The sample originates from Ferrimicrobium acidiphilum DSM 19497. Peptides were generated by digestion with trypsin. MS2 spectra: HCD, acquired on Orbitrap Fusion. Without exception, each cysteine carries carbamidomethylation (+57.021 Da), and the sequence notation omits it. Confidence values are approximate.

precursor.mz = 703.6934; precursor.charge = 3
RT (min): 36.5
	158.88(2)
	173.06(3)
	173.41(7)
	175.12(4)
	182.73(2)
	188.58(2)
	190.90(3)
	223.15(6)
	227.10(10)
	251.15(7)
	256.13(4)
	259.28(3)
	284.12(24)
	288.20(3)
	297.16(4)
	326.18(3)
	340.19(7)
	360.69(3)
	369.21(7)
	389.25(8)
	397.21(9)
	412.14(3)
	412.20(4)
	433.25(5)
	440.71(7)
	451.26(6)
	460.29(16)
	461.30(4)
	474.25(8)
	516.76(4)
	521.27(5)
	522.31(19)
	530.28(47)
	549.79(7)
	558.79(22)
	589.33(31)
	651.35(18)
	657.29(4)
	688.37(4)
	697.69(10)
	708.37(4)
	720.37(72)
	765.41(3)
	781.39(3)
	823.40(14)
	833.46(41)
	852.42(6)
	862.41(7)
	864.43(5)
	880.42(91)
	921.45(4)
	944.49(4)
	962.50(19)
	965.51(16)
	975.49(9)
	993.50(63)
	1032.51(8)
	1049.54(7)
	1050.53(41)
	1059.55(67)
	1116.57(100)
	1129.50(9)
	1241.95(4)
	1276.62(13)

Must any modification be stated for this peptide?
None to report.

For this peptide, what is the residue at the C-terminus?
R, arginine.

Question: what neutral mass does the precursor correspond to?
Taking the proton mass 1.00728 off the m/z and then multiplying by 3 gives 2108.058 Da.

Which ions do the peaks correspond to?
173.06	internal GD
175.12	y1
223.15	a2
227.10	internal PE
251.15	b2
284.12	internal GPE
288.20	y2
326.18	b6²⁺
340.19	internal PEI
360.69	y6²⁺
389.25	y3
397.21	internal IGPE
412.20	b8²⁺
433.25	b4-H2O
440.71	b9²⁺
451.26	b4
460.29	y4
516.76	b11-H2O²⁺
521.27	y9-H2O²⁺
522.31	b5
530.28	y9²⁺
549.79	y10-H2O²⁺
558.79	y10²⁺
589.33	y5
651.35	b6
697.69	parent-H2O³⁺
708.37	b7
720.37	y6
823.40	b8
833.46	y7
852.42	a9
862.41	b9-H2O
880.42	b9
921.45	y18-NH3²⁺
944.49	y8-H2O
962.50	y8
965.51	a10
975.49	b10-H2O
993.50	b10
1032.51	b11-H2O
1050.53	b11
1059.55	y9
1116.57	y10
1276.62	b13

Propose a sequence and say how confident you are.
HITVAEGDGIGPEIMEATLR
Match probability: 0.99
Other contenders: -

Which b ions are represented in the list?
b2, b4, b5, b6, b7, b8, b9, b10, b11 and b13.